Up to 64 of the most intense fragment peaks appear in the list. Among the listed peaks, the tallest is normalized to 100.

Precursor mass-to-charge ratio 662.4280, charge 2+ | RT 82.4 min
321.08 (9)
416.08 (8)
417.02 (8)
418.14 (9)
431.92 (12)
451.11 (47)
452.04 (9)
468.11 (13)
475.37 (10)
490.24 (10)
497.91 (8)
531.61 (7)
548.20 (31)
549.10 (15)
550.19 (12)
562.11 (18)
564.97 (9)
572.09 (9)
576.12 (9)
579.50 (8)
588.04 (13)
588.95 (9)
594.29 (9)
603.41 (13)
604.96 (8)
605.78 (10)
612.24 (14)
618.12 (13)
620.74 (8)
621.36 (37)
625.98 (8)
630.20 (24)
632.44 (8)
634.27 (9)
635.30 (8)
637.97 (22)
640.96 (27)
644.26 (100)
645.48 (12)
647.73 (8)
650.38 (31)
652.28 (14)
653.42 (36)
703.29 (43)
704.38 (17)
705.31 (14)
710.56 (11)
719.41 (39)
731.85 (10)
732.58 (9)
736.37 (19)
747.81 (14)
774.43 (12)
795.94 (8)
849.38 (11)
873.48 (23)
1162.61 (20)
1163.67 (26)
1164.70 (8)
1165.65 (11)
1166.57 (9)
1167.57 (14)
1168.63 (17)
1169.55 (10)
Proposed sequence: [+304.2071]-GILDAVK[+304.2071]
P(correct): 95%
Mods: a TMTpro tag on the N-terminus and a TMTpro tag on K7
Formula: C48[13C]14H108N10[15N]4O16
Calculated monoisotopic mass: 1322.8419 Da
Precursor error: -0.3 ppm
Bonds covered: 5 of 6
Organism: Homo sapiens
Neutral mass: 1322.841 Da
Annotated peaks:
  451.11 y1
  621.36 y3
  736.37 y4
  849.38 y5
  475.37 b2
  703.29 b4
  774.43 b5
  873.48 b6
  603.41 y3-H2O
  416.08 y5-H2O 2+
  653.42 prec-H2O 2+
  452.04 y1 isotope
  704.38 b4 isotope

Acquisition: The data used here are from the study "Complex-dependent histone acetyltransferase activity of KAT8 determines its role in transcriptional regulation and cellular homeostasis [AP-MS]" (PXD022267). Sample origin: Homo sapiens. The study examines how the acetyltransferase KAT8 acts within the NSL and MSL complexes in human cells. For this interactome part, FLAG-tagged NSL complex members (KANSL2, KANSL3, KAT8) were immunoprecipitated from THP-1 cells and compared with parental THP-1 cells, four replicates each, multiplexed with TMTpro. Conditions of this sample: strain: THP-1; material: cells, anti-FLAG immunoprecipitate; treatment: anti-FLAG pull-down; mixed bait: parental, FLAG-KANSL2, FLAG-KANSL3, FLAG-KAT8. Protease: trypsin. Which instrument and fragmentation? Orbitrap Fusion Lumos and CID. Fragment tolerance: 0.5 m/z.